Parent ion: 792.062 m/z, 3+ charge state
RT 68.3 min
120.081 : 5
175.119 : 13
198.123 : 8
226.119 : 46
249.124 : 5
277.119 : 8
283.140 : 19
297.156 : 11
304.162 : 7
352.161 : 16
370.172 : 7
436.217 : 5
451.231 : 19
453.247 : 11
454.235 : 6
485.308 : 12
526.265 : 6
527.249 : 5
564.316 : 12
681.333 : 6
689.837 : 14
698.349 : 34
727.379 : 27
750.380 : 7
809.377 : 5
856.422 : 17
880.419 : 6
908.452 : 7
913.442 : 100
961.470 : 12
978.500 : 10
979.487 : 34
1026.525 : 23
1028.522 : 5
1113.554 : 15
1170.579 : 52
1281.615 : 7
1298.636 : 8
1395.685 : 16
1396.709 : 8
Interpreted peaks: 120.081 [immonium F], 175.119 [y1], 226.119 [y3(2+)], 249.124 [int FE-28], 277.119 [int FE], 283.140 [int GPQ], 297.156 [int QPA], 304.162 [y2], 370.172 [int PQGS], 436.217 [b5-17], 451.231 [y3], 453.247 [b5], 527.249 [int PAQ(+0.98)TGA], 564.316 [y4], 689.837 [y12-17(2+)], 698.349 [y12(2+)], 727.379 [y5], 750.380 [b8], 856.422 [y6], 908.452 [b10], 913.442 [y7], 961.470 [y18(2+)], 979.487 [b11], 1026.525 [y8], 1113.554 [y9], 1170.579 [y10], 1281.615 [y11-17], 1298.636 [y11], 1395.685 [y12]
Ranking: {"VAGPQPAQ(+0.98)TGAPQGSLGEYLFER": "85%", "VAGPQ(+0.98)PAQTGAPQGSLGEYLFER": "10%"}
Localization is not certain.
Mods: deamidation on Q8; Calculated mass: 2373.1601 Da; Matched intensity: 86%; Neutral mass: 2373.164 Da; Residues the ladder does not order: V1-Q5, P6-Q8, T9-G10

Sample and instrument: The sample derives from Mus musculus. Experimental condition: strain: CD-1 IGS. The enzyme used for digestion was trypsin. Instrument = Orbitrap Fusion.